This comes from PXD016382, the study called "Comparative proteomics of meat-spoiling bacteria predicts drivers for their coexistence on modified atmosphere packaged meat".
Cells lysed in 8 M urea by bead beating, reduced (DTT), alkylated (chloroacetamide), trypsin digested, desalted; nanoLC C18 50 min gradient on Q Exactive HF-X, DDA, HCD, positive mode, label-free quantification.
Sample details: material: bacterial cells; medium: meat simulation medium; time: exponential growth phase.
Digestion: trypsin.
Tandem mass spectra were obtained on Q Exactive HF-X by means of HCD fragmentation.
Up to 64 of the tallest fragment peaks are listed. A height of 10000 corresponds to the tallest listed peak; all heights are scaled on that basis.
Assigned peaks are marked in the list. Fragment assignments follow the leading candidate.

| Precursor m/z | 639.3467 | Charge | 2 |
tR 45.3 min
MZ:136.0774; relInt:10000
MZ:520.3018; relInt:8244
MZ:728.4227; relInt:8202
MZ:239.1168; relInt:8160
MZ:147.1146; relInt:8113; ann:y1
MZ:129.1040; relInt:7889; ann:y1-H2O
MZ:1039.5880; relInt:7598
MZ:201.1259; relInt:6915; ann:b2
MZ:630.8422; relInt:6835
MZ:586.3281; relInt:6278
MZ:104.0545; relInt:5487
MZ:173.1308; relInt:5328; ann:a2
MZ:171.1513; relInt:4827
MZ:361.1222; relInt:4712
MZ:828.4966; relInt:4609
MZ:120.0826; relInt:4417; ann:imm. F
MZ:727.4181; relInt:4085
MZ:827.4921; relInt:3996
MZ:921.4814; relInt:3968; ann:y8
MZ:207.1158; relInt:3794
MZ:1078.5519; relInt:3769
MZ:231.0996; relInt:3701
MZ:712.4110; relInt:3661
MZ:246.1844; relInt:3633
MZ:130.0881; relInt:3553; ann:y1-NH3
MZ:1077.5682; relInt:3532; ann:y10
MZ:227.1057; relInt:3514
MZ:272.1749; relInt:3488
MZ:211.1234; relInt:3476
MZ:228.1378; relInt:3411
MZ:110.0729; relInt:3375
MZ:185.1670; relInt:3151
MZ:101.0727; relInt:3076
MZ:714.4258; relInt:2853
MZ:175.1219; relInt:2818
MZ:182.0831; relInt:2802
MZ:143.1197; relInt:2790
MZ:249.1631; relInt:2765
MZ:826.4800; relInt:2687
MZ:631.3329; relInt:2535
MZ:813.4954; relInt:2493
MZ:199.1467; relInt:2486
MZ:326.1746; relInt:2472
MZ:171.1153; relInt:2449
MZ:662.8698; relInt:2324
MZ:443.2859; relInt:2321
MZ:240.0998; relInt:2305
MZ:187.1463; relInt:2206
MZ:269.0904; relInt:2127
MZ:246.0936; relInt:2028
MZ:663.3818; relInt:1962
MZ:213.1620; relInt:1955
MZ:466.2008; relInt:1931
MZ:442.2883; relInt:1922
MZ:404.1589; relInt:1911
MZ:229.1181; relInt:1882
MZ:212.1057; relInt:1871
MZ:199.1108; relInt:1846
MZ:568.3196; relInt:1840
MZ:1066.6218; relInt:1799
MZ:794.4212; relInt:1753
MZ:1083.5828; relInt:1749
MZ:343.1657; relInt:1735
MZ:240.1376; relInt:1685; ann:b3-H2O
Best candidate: VTGVDENGVIFK
Estimated probability: 0.90
Mods: none
Formula: C57H92N14O19
Calculated monoisotopic mass: 1276.6663 Da
Bond coverage: 3 of 11
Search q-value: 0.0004
Precursor neutral mass: 1276.679 Da